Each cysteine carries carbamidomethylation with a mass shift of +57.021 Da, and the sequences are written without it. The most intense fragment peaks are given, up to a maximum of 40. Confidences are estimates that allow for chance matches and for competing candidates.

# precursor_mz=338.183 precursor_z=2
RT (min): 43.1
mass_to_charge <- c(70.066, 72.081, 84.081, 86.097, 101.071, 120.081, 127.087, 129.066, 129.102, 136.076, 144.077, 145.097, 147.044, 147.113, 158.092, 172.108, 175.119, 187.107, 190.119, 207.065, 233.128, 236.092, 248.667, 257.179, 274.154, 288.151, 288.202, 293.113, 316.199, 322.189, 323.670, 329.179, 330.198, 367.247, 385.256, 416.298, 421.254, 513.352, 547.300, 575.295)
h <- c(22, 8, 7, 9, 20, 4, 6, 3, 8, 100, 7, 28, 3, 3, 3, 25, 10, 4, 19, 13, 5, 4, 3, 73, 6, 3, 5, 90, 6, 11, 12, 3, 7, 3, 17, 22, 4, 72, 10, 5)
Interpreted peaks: 175.12 [y1], 322.19 [y2], 421.25 [y3], 547.30 [y5], 274.15 [y5^2], 129.07 [b2], 101.07 [a2], 158.09 [a3], 329.18 [prec-H2O^2], 72.08 [V immonium], 120.08 [F immonium]
Peptide call: GAGS(-18.01)VFR
Estimated probability: 0.40
Alternative assignments: n/a
Measured neutral mass: 674.351 Da

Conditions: The sample is from Homo sapiens. Sample details: material: anti-Flag immunoprecipitate from whole-cell lysate; extract: Flag affinity pull-down, SDS-PAGE gel bands. Peptides were generated by digestion with trypsin. Fragmentation: HCD; instrument: Q Exactive HF.